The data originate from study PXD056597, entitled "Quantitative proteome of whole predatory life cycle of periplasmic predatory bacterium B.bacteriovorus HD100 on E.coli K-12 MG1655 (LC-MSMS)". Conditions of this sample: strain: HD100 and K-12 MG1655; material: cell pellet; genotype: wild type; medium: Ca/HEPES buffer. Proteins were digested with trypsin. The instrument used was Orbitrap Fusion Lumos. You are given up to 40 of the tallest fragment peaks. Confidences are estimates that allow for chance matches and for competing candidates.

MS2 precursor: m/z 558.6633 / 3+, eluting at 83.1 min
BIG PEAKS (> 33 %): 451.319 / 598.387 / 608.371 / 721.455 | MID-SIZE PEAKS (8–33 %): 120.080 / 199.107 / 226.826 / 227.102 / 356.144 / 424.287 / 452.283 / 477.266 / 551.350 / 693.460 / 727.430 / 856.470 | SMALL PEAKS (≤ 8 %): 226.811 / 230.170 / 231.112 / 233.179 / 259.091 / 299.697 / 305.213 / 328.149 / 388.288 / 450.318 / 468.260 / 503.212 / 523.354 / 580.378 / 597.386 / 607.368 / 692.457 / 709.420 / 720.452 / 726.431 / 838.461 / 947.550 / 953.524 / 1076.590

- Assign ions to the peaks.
  451.319 [y1], 598.387 [y2], 299.697 [y2^2], 727.430 [y3], 856.470 [y4], 953.524 [y5], 477.266 [y5^2], 452.283 [b1], 551.350 [b2], 608.371 [b3], 721.455 [b4], 947.550 [b6], 1076.590 [b7], 709.420 [y3-H2O], 838.461 [y4-H2O], 468.260 [y5-H2O^2], 424.287 [a1], 523.354 [a2], 580.378 [a3], 693.460 [a4], 199.107 [internal PE-CO], 227.102 [internal PE], 259.091 [internal EE], 356.144 [internal PEE], 503.212 [internal PEEF], 120.080 [immonium F], 305.213 [whole tag]

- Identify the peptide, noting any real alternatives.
  (tmtpro)-FVGLPEEFK(tmtpro), near certain

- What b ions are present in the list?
  b1, b2, b3, b4, b6 and b7.

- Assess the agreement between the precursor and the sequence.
  Theoretical m/z = 558.6635, thus error = -0.3 ppm.

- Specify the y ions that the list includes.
  y1, y2, y3, y4 and y5.